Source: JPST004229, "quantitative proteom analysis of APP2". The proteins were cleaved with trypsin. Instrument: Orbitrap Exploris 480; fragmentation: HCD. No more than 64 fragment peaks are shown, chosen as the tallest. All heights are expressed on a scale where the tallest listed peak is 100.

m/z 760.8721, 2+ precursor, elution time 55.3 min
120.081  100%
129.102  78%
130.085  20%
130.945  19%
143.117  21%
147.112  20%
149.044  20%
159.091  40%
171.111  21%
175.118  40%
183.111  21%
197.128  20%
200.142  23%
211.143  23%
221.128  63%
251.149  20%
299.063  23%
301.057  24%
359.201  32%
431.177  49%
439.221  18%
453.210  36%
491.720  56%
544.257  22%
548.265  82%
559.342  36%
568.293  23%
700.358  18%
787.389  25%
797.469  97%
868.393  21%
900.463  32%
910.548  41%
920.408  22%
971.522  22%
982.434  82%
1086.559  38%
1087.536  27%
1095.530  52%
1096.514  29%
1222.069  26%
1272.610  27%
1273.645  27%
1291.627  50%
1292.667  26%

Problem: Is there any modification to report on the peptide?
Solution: No, none.

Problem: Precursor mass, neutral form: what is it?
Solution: Evaluating 2 × (m/z − 1.00728) gives 1519.730 Da.

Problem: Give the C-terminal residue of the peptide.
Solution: Arginine [R].

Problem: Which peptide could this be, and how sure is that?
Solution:
1) TFWDALDEAISPR - confident, 99%

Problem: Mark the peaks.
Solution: immonium F 120.081, immonium W 159.091, y1 175.118, a2 221.128, y3 359.201, y7 787.389, y8 900.463, y9 971.522, y11 1272.610

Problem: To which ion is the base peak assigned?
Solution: m/z 120.081 is due to immonium F, that is, the immonium ion of phenylalanine.